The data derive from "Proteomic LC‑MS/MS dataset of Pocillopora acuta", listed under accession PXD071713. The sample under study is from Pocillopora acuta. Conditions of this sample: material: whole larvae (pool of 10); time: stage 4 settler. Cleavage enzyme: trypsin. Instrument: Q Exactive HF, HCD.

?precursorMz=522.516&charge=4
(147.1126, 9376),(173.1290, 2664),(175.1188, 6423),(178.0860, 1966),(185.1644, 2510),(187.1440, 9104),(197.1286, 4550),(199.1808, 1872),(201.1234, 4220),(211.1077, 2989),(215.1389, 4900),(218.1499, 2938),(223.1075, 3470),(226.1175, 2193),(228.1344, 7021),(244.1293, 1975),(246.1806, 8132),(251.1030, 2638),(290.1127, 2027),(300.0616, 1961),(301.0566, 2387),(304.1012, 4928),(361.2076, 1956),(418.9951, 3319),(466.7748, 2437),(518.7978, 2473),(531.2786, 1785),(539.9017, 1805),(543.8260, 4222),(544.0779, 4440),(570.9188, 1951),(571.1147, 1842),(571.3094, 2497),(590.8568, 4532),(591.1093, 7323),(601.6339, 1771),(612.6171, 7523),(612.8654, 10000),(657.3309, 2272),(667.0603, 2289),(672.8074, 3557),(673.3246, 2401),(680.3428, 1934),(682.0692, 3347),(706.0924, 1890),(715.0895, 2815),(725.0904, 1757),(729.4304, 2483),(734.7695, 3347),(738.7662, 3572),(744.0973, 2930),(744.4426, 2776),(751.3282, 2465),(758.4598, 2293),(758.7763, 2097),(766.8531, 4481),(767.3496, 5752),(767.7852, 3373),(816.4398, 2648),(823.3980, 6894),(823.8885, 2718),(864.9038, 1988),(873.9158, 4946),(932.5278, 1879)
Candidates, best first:
  VQITLSTHDC[Carbamidomethyl]GGLSEKDVK (prob. 0.90)
Mods: carbamidomethylation on C10; Molecular formula: C87H147N25O32S; Bonds covered: 8 of 18; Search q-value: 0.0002
Peak annotations: 147.11 (y1+); 211.11 (b2-NH3+); 228.13 (b2+); 246.18 (y2+); 361.21 (y3+); 672.81 (y12++); 766.85 (y14++); 767.35 (y14++ isotope); 823.40 (y15++); 873.92 (y16++)